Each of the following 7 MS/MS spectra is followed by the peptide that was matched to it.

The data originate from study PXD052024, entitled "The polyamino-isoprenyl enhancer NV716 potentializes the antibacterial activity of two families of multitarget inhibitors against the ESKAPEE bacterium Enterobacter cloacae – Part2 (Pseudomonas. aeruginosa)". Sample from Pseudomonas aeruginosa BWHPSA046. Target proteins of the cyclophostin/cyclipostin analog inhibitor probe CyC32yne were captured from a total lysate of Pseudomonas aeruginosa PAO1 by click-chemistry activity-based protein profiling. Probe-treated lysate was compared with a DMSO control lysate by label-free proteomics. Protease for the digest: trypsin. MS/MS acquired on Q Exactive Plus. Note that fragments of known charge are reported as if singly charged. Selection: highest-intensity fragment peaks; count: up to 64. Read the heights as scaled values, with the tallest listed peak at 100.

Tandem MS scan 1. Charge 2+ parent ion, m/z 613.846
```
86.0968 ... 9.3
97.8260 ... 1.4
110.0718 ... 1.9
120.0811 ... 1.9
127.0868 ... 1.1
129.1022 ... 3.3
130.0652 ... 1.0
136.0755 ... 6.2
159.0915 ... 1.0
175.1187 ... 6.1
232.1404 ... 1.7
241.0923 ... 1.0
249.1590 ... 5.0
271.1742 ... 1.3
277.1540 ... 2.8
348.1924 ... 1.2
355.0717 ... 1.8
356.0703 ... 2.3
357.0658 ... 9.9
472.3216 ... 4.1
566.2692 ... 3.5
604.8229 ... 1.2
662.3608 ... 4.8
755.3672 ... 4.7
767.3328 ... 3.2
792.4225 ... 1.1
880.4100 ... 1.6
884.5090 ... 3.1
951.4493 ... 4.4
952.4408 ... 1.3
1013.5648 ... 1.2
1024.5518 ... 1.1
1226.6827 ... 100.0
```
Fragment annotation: 175.1187 = y1 +R | 472.3216 = y4 +ALL | 884.5090 = y8 | 1013.5648 = y9 +E | 755.3672 = b7 | 271.1742 = y2-NH3 | 1226.6827 = prec | 86.0968 = imm L/I
Candidates:
1) GREPSIDALLR | 90%

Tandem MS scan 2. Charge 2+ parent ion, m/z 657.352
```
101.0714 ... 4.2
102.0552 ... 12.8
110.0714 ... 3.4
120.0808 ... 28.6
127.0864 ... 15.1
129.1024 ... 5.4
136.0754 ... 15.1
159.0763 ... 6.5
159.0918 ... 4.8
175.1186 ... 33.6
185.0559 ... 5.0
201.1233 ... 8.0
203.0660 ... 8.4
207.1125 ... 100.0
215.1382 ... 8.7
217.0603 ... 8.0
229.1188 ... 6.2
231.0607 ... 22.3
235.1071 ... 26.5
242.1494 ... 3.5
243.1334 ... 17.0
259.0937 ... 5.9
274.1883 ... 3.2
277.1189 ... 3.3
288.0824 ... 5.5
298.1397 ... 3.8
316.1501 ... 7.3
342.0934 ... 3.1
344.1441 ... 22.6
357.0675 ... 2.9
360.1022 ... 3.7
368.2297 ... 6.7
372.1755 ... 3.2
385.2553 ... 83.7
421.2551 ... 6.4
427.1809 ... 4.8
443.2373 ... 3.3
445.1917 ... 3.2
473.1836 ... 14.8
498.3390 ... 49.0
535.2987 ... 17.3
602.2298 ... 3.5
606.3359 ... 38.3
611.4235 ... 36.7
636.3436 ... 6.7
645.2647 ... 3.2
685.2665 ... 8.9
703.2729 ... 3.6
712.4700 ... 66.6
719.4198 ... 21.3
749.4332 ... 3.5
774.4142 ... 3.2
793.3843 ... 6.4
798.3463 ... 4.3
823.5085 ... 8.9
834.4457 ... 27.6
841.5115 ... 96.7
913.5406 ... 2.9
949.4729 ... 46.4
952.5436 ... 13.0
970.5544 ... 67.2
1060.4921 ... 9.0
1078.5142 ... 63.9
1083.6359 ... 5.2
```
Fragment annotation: 175.1186 = y1 +R | 385.2553 = y3 +PI | 498.3390 = y4 +L | 611.4235 = y5 +L | 712.4700 = y6 +T | 841.5115 = y7 +E | 421.2551 = y7++ | 970.5544 = y8 +E | 1083.6359 = y9 +L | 231.0607 = b2 +DD | 344.1441 = b3 +L | 473.1836 = b4 +E | 602.2298 = b5 +E | 703.2729 = b6 +T | 368.2297 = y3-NH3 | 823.5085 = y7-H2O | 952.5436 = y8-H2O | 685.2665 = b6-H2O | 798.3463 = b7-H2O | 203.0660 = a2 | 316.1501 = a3 | 445.1917 = a4 | 201.1233 = int. DL-CO | 215.1382 = int. TL | 229.1188 = int. DL | 243.1334 = int. LE | 259.0937 = int. EE | 372.1755 = int. LEE | 102.0552 = imm E
Candidates:
1) DDLEETLLPIR | 99%

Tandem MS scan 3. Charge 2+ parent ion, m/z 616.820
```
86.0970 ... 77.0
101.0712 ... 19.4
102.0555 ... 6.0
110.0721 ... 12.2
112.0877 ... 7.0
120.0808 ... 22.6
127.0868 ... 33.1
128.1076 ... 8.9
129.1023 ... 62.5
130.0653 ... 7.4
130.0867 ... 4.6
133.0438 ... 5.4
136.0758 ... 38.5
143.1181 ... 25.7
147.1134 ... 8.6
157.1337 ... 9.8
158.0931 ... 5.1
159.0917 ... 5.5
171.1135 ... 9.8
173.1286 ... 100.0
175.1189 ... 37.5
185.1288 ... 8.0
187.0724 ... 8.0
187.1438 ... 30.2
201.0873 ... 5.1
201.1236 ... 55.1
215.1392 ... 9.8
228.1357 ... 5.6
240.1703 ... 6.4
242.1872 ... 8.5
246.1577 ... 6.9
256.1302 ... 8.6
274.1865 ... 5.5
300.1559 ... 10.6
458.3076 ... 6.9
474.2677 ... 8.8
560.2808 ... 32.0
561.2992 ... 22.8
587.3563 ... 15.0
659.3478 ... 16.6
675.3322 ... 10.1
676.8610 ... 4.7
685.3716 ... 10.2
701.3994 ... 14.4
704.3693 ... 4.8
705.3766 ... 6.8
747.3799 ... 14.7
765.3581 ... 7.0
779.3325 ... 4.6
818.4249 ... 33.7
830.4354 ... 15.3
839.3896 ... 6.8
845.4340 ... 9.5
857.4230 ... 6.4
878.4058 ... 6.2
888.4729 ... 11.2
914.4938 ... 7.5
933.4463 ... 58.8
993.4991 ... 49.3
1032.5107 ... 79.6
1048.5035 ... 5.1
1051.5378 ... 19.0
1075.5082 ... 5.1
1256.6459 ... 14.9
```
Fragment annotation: 175.1189 = y1 +R | 246.1577 = y2 +A | 474.2677 = y4 +EV | 587.3563 = y5 +L | 747.3799 = y6 +C[+57.0215] | 818.4249 = y7 +A | 933.4463 = y8 +D | 1032.5107 = y9 +V | 201.1236 = b2 +TV | 158.0931 = y1-NH3 | 173.1286 = a2 | 143.1181 = int. VA-CO | 171.1135 = int. VA | 187.0724 = int. DA | 300.1559 = int. EVA | 86.0970 = imm L/I | 102.0555 = imm E | 112.0877 = imm R-NH3 | 133.0438 = imm C(cam)
Candidates:
1) TVVDAC[+57.0215]LEVAR | 99%

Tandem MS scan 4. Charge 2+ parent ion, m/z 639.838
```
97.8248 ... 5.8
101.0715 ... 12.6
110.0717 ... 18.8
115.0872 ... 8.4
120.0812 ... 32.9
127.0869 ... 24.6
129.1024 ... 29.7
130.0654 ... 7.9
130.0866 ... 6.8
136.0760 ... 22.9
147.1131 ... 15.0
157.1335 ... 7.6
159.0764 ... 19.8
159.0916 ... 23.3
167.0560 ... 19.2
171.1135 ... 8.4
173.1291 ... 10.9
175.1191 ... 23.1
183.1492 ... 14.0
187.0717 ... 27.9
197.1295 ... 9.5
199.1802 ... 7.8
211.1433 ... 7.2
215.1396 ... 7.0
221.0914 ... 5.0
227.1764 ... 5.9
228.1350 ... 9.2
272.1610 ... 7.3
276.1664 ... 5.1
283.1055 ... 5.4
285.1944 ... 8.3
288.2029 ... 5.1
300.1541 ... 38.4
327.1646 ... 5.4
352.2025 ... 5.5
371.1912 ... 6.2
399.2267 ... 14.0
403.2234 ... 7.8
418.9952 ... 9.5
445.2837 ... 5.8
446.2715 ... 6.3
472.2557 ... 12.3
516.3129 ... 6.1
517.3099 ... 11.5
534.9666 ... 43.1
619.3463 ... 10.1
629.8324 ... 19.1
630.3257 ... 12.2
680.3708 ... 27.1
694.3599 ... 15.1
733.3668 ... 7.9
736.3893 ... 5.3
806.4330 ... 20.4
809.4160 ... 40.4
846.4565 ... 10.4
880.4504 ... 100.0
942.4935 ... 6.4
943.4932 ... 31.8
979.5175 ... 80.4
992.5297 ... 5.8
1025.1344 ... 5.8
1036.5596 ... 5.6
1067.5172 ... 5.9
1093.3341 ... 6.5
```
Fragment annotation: 175.1191 = y1 +R | 276.1664 = y2 +T | 446.2715 = y4 +GL | 517.3099 = y5 +A | 680.3708 = y6 +Y | 809.4160 = y7 +E | 880.4504 = y8 +A | 979.5175 = y9 +V | 187.0717 = b2 +DA | 300.1541 = b3 +I | 399.2267 = b4 +V | 159.0764 = a2 | 272.1610 = a3 | 171.1135 = int. VA | 197.1295 = int. LT-H2O | 215.1396 = int. LT | 136.0760 = imm Y
Candidates:
1) DAIVAEYAGLTR | 99%

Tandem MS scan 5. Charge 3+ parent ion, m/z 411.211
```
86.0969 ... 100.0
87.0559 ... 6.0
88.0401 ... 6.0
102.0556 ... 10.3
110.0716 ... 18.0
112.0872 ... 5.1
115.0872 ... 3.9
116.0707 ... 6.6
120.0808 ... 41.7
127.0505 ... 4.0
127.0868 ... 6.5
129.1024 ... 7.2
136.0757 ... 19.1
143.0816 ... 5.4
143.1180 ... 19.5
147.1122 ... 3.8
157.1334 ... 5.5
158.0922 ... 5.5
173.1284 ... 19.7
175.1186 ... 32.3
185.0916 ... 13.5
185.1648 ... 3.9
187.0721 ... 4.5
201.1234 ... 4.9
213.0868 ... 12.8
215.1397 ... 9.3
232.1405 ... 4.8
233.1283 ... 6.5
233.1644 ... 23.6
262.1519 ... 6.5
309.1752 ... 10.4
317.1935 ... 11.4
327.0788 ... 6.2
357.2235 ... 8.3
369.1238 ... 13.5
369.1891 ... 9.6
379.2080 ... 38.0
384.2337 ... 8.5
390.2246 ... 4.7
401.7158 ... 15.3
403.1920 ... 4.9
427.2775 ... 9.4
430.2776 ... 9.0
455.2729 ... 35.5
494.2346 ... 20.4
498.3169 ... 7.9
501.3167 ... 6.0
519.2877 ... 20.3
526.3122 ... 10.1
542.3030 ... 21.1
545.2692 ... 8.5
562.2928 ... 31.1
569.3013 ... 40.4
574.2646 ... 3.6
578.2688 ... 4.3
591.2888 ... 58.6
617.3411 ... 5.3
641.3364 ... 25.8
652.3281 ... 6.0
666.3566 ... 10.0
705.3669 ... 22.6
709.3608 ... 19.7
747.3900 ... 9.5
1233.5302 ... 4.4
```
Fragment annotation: 175.1186 = y1 +R | 232.1405 = y2 +G | 379.2080 = y3 +F | 494.2346 = y4 +D | 591.2888 = y5 +P | 384.2337 = b3 +RLN | 455.2729 = b4 +A | 526.3122 = b5 +A | 641.3364 = b6 +D | 158.0922 = y1-NH3 | 574.2646 = y5-NH3 | 127.0868 = b2-NH3++ | 427.2775 = a4 | 498.3169 = a5 | 115.0872 = int. AA-CO | 143.0816 = int. AA | 185.0916 = int. DP-CO | 187.0721 = int. AD | 213.0868 = int. DP | 86.0969 = imm L/I | 87.0559 = imm N | 88.0401 = imm D | 112.0872 = imm R-NH3 | 120.0808 = imm F
Candidates:
1) RLNAADPDFGR | 99%

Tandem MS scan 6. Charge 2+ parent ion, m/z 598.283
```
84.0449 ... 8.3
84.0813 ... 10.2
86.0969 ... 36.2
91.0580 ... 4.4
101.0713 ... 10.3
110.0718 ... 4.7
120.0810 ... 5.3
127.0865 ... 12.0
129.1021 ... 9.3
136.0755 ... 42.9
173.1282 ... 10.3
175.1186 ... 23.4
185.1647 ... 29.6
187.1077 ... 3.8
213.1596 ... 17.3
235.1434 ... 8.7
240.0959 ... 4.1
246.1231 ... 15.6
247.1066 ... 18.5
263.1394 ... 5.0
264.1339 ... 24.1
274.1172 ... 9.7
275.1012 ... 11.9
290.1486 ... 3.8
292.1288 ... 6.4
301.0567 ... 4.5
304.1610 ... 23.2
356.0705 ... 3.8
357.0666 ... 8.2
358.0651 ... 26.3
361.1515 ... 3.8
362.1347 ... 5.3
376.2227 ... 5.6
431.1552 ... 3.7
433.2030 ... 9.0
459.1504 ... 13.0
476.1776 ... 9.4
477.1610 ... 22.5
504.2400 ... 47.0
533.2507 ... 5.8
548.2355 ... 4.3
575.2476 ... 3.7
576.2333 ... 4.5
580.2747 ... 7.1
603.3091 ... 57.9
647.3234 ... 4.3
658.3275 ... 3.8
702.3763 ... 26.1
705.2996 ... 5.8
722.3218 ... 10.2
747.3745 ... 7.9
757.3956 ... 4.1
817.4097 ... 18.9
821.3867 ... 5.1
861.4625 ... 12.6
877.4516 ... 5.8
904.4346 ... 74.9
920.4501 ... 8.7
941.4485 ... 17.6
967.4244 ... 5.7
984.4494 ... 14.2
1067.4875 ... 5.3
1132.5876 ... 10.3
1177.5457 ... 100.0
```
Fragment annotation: 175.1186 = y1 +R | 304.1610 = y2 +E | 433.2030 = y3 +E | 504.2400 = y4 +A | 603.3091 = y5 +V | 702.3763 = y6 +V | 817.4097 = y7 +D | 904.4346 = y8 +S | 292.1288 = b2 +QY | 274.1172 = b2-H2O | 275.1012 = b2-NH3 | 361.1515 = b3-H2O | 362.1347 = b3-NH3 | 476.1776 = b4-H2O | 477.1610 = b4-NH3 | 575.2476 = b5-H2O | 576.2333 = b5-NH3 | 101.0713 = a1 | 264.1339 = a2 | 84.0449 = imm E-H2O | 136.0755 = imm Y
Candidates:
1) QYSDVVAEER | 99%

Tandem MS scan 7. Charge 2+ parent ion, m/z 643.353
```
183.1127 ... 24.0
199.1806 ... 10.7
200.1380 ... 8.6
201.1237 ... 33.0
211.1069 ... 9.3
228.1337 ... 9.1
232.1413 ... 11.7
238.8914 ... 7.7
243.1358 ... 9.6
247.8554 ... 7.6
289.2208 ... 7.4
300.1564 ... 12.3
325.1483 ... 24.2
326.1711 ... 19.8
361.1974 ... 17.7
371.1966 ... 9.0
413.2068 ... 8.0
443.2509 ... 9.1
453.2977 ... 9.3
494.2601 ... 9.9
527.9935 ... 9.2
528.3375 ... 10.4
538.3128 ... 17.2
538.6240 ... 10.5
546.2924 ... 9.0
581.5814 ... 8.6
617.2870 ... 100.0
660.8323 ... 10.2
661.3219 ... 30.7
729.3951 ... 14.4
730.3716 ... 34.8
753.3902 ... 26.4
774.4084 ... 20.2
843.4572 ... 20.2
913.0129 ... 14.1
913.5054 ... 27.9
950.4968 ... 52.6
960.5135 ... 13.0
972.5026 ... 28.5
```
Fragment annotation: 617.2870 = y5 | 730.3716 = y6 +L | 843.4572 = y7 +L | 972.5026 = y8 +E | 201.1237 = b2 +LS | 443.2509 = b4 +LE | 183.1127 = b2-H2O
Candidates:
1) LSLELLPESER | 99%